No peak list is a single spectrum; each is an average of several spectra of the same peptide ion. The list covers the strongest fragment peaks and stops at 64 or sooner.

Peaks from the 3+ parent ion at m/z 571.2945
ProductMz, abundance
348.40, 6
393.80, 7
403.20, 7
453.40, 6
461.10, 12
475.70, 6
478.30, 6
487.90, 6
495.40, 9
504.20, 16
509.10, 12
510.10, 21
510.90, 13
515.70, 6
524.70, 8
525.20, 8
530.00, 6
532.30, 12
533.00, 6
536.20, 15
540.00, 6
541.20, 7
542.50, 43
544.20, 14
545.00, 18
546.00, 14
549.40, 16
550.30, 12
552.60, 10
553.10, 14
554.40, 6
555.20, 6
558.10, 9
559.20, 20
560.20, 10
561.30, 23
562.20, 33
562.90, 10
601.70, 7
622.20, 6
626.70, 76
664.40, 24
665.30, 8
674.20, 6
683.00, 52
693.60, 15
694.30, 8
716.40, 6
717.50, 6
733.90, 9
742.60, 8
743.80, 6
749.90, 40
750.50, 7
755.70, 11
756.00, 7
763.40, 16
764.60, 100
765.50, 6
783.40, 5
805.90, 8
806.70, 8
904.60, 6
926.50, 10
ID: SPYLTSHYVDALAFK, 99%
Mods: none
Calculated monoisotopic mass: 1710.8617 Da
Share of listed intensity explained: 49%
Residues the ladder does not order: S6-H7, L12-F14
Fragment annotation:
764.60	y13^2
626.70	y11^2
683.00	y12^2
542.50	y14^3
562.20	b5
664.40	y6
510.10	y13^3
763.40	y7
549.40	y5
544.20	b5-18
532.30	y9^2 or y5-17
926.50	y8
524.70	b9^2
665.30	y6 isotope
393.80	b7^2
478.30	y4
783.40	b14^2

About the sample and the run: The sample analysed here came from Schizosaccharomyces pombe. The spectra were recorded with CID fragmentation. Fragment tolerance: 0.5 m/z.